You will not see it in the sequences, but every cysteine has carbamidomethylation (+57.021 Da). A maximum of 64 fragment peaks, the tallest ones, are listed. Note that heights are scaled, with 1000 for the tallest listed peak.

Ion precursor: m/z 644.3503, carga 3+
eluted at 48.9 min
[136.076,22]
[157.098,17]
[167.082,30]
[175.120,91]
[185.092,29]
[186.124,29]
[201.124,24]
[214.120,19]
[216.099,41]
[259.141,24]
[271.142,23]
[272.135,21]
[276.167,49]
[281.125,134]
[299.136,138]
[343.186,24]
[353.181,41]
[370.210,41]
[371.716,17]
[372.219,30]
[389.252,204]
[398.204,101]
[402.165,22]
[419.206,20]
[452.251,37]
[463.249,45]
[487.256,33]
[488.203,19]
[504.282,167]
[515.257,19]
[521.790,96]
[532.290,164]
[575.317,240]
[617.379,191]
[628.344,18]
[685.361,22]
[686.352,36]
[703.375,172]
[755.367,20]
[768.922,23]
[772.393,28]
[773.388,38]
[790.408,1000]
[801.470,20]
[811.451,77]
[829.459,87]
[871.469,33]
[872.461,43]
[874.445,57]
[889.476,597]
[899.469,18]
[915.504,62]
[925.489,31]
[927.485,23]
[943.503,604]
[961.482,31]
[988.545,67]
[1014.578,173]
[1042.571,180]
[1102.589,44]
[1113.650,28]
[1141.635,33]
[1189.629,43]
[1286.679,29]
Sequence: RDFLLPSNVVSQADLTR 99%
Modifications: none | Chemical formula: C84H139N25O27 | Mass error: +1.0 ppm | Matched intensity: 88% | Cleavages seen: 15 of 16 | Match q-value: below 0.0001 | Precursor neutral mass: 1930.029 Da | Residues whose order the peaks leave open: R1-D2
Peak labels: 157.098 int PS-CO | 167.082 int PS-H2O | 175.120 y1 | 185.092 int PS | 186.124 y3-H2O++ | 214.120 int NV | 216.099 int SQ | 259.141 y2-NH3 | 272.135 b2 | 276.167 y2 | 281.125 int PSN-H2O | 299.136 int PSN | 343.186 y6-H2O++ | 371.716 b6++ | 389.252 y3 | 398.204 int PSNV | 402.165 int SQAD | 419.206 b3 | 463.249 b8-H2O++ | 487.256 y4-NH3 | 504.282 y4 | 521.790 b9++ | 532.290 b4 | 575.317 y5 | 628.344 b5-NH3 | 685.361 y6-H2O | 686.352 y6-NH3 | 703.375 y6 | 772.393 y7-H2O | 773.388 y7-NH3 | 790.408 y7 | 811.451 b7-H2O | 829.459 b7 | 871.469 y8-H2O | 889.476 y8 | 915.504 a8 | 925.489 b8-H2O | 943.503 b8 | 988.545 y9 | 1014.578 a9 | 1042.571 b9 | 1102.589 y10 | 1113.650 a10 | 1141.635 b10 | 1189.629 y11 | 1286.679 y12

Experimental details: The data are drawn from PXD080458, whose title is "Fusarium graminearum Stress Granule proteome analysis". The sample was taken from Fusarium graminearum. The study characterises heat shock-induced stress granule-like structures in the wheat pathogen Fusarium graminearum, using purification followed by RNA-seq and proteomics. Proteins in the stress granule-enriched fraction were compared with whole-cell lysate under heat shock to find putative stress granule components, such as the mRNA export factor FgYra1. Experimental condition: extract: stress granule-enriched fraction. Peptides were generated by digestion with trypsin. MS used: Q Exactive.